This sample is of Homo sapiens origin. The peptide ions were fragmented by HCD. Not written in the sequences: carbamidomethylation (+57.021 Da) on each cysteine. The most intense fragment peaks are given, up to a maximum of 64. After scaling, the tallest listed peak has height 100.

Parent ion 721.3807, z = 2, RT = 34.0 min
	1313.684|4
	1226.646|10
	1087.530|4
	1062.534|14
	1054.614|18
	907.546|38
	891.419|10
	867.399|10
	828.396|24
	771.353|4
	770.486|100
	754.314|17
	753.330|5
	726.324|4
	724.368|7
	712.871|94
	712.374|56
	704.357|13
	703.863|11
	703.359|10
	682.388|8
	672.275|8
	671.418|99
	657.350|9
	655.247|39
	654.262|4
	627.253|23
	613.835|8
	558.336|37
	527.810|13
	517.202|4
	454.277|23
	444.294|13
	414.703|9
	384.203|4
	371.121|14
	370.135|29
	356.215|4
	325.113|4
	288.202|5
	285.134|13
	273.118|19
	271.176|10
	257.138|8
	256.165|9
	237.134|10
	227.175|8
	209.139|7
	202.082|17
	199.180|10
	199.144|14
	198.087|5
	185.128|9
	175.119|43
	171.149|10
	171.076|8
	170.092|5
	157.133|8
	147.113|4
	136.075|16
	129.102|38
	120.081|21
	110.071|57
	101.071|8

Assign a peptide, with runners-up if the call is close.
QSGDFHVINGVLR
Match confidence: secure

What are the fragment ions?
y1 at 175.119 | y2 at 288.202 | y4 at 444.294 | y5 at 558.336 | y6 at 671.418 | y7 at 770.486 | y8 at 907.546 | y8^2+ at 454.277 | y9 at 1054.614 | y9^2+ at 527.810 | y11^2+ at 613.835 | y12 at 1313.684 | y12^2+ at 657.350 | b3 at 273.118 | b6 at 672.275 | y2-NH3 at 271.176 | b2-H2O at 198.087 | b4-H2O at 370.135 | b4-NH3 at 371.121 | b5-H2O at 517.202 | b6-H2O at 654.262 | b6-NH3 at 655.247 | b7-H2O at 753.330 | b7-NH3 at 754.314 | b8-NH3 at 867.399 | a1 at 101.071 | precursor-H2O^2+ at 712.374 | precursor-NH3^2+ at 712.871 | internal-HV-CO at 209.139 | internal-HV at 237.134 | internal-FH-CO at 257.138 | internal-FH at 285.134 | internal-FHV at 384.203 | Imm-H at 110.071 | Imm-F at 120.081

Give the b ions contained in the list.
b3 and b6.

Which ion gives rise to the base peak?
m/z 770.486 is identified as y7, representing the last 7 residues (VINGVLR), charge 1+.